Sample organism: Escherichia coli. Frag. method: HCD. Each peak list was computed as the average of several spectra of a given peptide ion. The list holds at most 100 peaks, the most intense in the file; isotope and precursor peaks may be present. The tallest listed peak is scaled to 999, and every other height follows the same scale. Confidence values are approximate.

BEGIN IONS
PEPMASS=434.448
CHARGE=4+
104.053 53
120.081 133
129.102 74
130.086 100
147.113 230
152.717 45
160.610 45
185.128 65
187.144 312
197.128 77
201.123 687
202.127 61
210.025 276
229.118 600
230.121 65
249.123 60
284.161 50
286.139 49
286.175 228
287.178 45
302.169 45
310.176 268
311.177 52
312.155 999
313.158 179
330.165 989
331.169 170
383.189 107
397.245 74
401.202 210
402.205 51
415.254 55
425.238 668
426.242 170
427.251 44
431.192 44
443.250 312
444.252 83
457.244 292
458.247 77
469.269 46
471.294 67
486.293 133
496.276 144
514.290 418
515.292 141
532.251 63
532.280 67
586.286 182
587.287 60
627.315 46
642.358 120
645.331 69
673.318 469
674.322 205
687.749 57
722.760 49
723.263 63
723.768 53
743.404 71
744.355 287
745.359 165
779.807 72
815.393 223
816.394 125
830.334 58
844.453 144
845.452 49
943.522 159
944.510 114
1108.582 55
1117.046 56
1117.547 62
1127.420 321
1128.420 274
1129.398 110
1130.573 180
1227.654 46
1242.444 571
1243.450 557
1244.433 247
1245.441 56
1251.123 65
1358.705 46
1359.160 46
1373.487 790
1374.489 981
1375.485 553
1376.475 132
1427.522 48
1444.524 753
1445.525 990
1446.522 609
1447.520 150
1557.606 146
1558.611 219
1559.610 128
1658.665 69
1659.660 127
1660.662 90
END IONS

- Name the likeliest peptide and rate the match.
  1. DITLAMDC(+57.02)AASEFYK | secure

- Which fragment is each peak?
  imm(M) = 104.053 | imm(F) = 120.081 | y1-H2O = 129.102 | y1-NH3 = 130.086 | y1 = 147.113 | internal-LA = 185.128 | a2 = 201.123 | a2 13C = 202.127 | b2 = 229.118 | b2 13C = 230.121 | internal-TLA = 286.175 | internal-TLA 13C = 287.178 | a3 = 302.169 | y2 = 310.176 | y2 13C = 311.177 | b3-H2O = 312.155 | b3-H2O 13C = 313.158 | b3 = 330.165 | b3 13C = 331.169 | a4 = 415.254 | b4-H2O = 425.238 | b4-H2O 13C = 426.242 | b4-H2O 13C2 = 427.251 | internal-LAMD = 431.192 | b4 = 443.250 | b4 13C = 444.252 | y3 = 457.244 | y3 13C = 458.247 | a5 = 486.293 | b5-H2O = 496.276 | b5 = 514.290 | b5 13C = 515.292 | y4 = 586.286 | y4 13C = 587.287 | b6-H2O = 627.315 | b6 = 645.331 | y5 = 673.318 | y5 13C = 674.322 | y6 = 744.355 | y6 13C = 745.359 | y7 = 815.393 | y7 13C = 816.394

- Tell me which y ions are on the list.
  y1, y2, y3, y4, y5, y6 and y7.

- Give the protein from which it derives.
  Enolase (eno, P0A6P9), residues 240 to 254.